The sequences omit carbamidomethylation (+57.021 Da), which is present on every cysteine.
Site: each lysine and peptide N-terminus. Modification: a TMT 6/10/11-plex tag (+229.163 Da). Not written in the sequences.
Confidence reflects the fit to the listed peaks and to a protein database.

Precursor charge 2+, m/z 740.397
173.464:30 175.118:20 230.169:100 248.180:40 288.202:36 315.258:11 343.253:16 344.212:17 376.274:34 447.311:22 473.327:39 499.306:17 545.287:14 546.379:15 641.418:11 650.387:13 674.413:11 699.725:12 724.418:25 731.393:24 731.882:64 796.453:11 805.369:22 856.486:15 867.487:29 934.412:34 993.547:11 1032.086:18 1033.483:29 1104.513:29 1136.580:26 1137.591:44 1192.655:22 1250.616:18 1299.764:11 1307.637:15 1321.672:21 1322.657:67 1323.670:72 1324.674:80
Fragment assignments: y1 +K (376.274); y2 +A (447.311); y3 +V (546.379); y9 (1136.580); b1 +N (344.212); b4 +GGS (545.287); b6 +ME (805.369); b7 +E (934.412); b8 +V (1033.483); b9 +A (1104.513); precursor-H2O++ (731.393); precursor-NH3++ (731.882); tag ion (230.169)
Suggested sequence: NGGSMEEVAK
Match confidence: 0.99
Formula: C56[13C]8H108N14[15N]2O21S | Theoretical neutral mass: 1478.7805 Da | Cleavages seen: 6 of 9 | Protein: alpha-amylase (CTHT_0020660, G0S3D9) | Protein's organism: Chaetomium thermophilum | Specificity: one end was not made by the enzyme | Order not shown by the fragments: G2-S4, M5-E6

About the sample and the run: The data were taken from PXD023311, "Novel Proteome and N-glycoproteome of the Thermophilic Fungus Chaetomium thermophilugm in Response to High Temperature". Organism(s): Thermochaetoides thermophila. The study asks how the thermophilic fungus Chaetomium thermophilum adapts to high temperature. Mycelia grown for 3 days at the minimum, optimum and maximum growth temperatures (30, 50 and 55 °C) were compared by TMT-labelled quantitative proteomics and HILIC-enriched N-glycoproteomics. Sample conditions: strain: CGMCC 3.17990; material: mycelium; medium: CCM medium; time: 3 days growth; temperature: 30, 50 and 55 °C mixed in one TMT set; fraction: 7. The digestion used trypsin. Acquisition: HCD on Q Exactive Plus.